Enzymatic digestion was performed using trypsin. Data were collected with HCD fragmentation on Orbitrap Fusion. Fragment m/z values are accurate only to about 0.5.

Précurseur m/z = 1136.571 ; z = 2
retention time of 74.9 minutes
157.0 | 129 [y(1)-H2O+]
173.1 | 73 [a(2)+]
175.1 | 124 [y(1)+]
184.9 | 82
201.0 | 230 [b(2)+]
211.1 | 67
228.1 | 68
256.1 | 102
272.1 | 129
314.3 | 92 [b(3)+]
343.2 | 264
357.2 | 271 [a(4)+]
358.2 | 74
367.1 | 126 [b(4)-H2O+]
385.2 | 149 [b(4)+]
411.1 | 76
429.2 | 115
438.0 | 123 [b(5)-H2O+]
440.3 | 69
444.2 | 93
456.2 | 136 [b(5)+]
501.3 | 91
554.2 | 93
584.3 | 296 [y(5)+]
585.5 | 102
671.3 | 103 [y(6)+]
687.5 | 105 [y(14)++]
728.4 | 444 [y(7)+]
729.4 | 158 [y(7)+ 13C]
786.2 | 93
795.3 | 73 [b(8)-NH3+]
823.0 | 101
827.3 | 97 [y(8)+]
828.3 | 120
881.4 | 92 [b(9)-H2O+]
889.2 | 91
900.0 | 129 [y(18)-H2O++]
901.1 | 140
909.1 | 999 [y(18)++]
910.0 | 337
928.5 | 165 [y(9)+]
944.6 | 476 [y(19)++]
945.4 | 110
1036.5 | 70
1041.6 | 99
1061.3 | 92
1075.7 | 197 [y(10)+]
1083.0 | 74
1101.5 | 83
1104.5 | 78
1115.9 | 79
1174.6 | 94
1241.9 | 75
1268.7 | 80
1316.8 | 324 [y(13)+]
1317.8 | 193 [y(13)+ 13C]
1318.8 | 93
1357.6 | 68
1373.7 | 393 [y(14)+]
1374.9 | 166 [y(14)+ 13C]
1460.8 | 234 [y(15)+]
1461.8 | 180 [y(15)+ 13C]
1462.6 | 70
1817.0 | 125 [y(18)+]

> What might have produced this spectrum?
1. EALAAPMQSGPGSFTVGSPAQLR (almost certain)

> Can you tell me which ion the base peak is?
The ion at m/z 909.1 is y(18)++, corresponding to the last 18 residues (PMQSGPGSFTVGSPAQLR), charge 2+.

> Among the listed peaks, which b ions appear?
b2, b3, b4 and b5.

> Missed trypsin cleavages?
It has none.